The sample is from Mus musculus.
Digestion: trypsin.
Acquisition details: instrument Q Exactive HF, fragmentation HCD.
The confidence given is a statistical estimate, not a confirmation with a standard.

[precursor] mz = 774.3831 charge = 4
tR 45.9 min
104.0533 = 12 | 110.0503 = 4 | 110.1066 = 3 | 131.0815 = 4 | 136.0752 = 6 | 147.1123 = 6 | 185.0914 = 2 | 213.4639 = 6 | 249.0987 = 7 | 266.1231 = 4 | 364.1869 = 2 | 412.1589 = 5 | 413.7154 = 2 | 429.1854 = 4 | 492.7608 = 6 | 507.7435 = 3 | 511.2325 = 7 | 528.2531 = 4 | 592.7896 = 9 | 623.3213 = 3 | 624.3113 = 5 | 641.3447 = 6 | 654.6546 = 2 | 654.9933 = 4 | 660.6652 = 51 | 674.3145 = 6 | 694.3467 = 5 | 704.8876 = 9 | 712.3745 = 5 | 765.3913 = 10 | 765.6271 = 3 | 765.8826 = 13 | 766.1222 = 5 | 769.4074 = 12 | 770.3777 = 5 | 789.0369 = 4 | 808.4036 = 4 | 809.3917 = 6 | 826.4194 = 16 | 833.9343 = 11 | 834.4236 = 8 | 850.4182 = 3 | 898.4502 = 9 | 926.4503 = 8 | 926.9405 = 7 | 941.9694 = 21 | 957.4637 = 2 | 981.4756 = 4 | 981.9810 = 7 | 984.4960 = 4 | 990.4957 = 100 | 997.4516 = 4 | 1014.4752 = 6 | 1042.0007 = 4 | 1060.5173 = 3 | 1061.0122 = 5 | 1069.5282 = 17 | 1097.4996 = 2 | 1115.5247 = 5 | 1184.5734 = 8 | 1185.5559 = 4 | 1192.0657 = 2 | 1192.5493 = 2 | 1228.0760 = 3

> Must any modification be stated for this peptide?
No, none.

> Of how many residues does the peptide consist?
30 residues in total.

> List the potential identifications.
QHYVLAGGMGTPSEEEPSRPSPAPRSGATK 99%

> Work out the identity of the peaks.
147.1123 (y1+); 704.8876 (y14++); 833.9343 (y16++); 898.4502 (y17++); 941.9694 (y18++); 990.4957 (y19++); 660.6652 (y19+++); 694.3467 (y20+++); 1069.5282 (y21++); 1192.0657 (y24++); 266.1231 (b2+); 429.1854 (b3+); 528.2531 (b4+); 641.3447 (b5+); 712.3745 (b6+); 769.4074 (b7+); 826.4194 (b8+); 413.7154 (b8++); 957.4637 (b9+); 1014.4752 (b10+); 507.7435 (b10++); 1115.5247 (b11+); 981.4756 (y19-H2O++); 981.9810 (y19-NH3++); 1060.5173 (y21-H2O++); 1061.0122 (y21-NH3++); 249.0987 (b2-NH3+); 412.1589 (b3-NH3+); 511.2325 (b4-NH3+); 623.3213 (b5-H2O+); 624.3113 (b5-NH3+); 808.4036 (b8-H2O+); 809.3917 (b8-NH3+); 997.4516 (b10-NH3+); 1097.4996 (b11-H2O+); 185.0914 (internal PS); 104.0533 (imm M); 136.0752 (imm Y)

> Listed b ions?
b2, b3, b4, b5, b6, b7, b8, b9, b10 and b11.